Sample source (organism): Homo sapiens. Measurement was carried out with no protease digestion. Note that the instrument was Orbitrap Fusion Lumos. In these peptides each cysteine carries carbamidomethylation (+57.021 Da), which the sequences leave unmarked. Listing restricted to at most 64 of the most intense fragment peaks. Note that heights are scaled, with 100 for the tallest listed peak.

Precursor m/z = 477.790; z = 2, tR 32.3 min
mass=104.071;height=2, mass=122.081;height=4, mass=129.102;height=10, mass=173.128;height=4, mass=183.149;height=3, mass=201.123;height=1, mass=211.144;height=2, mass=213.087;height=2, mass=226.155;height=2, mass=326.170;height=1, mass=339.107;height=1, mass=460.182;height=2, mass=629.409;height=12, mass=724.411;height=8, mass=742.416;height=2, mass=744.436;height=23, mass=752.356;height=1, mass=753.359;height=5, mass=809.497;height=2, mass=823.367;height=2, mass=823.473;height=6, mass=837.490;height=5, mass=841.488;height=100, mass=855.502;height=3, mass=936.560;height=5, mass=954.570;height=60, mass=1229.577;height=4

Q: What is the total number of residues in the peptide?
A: It has 9 residues.

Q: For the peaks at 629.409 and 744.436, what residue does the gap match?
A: Delta = 115.027; match: aspartate (D) (residue mass 115.027).

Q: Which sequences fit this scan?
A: LPDGKRAVV
Confidence in the match: confident
Alternatives: none

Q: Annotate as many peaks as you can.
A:
y6	629.409
y7	744.436
y8	841.488
b2	211.144
b3	326.170
b8	837.490
y8-H2O	823.473
a2	183.149
a8	809.497
parent	954.570
int PD	213.087

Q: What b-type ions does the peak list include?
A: b2, b3 and b8.

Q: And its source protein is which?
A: Angio-associated migratory cell protein (AAMP, Q13685), residues 224 to 232.

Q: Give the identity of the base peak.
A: m/z 841.488 is labelled y8, which refers to the last 8 residues (PDGKRAVV), charge 1+.